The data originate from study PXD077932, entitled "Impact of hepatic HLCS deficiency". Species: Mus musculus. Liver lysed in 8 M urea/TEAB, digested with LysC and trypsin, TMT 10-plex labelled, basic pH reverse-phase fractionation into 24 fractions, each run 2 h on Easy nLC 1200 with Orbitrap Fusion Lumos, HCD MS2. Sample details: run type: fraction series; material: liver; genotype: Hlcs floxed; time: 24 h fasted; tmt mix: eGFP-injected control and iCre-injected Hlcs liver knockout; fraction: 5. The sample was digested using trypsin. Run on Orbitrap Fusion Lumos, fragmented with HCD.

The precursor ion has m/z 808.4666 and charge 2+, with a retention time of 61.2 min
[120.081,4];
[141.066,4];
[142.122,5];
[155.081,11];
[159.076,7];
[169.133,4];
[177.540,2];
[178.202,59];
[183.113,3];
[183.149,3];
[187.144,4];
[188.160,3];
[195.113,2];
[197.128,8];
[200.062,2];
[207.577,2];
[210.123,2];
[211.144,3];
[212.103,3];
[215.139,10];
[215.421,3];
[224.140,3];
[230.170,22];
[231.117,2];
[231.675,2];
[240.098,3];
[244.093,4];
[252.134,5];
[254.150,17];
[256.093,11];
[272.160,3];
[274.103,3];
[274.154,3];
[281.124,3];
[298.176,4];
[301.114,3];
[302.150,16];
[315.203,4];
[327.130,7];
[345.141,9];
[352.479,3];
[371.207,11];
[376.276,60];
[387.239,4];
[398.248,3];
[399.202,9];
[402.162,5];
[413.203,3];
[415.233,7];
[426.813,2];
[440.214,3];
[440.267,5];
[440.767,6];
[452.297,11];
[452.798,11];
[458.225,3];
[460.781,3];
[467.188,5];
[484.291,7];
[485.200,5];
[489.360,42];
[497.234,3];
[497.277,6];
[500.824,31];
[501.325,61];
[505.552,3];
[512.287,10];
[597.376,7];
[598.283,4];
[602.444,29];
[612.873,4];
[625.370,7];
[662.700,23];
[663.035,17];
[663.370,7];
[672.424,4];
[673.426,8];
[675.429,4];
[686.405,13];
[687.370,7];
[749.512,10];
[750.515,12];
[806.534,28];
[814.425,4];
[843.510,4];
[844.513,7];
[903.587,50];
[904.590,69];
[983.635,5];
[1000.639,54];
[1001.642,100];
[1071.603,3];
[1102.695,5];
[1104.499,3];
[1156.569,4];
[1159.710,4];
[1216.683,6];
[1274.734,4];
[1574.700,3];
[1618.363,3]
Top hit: LTGADGTPPGFLLK(+229.16) [very strong, 99%]
PTMs: a TMT 6/10/11-plex tag on K14
Monoisotopic mass: 1614.9184 Da
Precursor mass error: +0.2 ppm
Intensity explained: 43%
Taxon: Mus musculus
Precursor neutral mass: 1614.919 Da
Stretches of unproven order: L1-T2, A4-D5, G6-T7
Explained peaks: {"120.08": "imm(F)", "187.14": "a2", "197.13": "b2-H2O", "215.14": "b2", "230.17": "whole tag", "244.09": "internal-GAD", "252.13": "internal-PPG", "254.15": "b3-H2O", "256.09": "internal-DGT-H2O", "272.16": "b3", "274.10": "internal-DGT", "301.11": "internal-GADG", "302.15": "internal-PGF", "345.14": "internal-TGAD", "376.28": "y1", "399.20": "internal-PPGF", "415.23": "internal-PGFL", "440.21": "b5-H2O", "458.23": "b5", "489.36": "y2", "497.23": "b6-H2O", "500.82": "y7++", "512.29": "internal-PPGFL", "598.28": "b7-H2O", "602.44": "y3", "625.37": "internal-PPGFLL", "749.51": "y4", "806.53": "y5", "903.59": "y6", "1000.64": "y7"}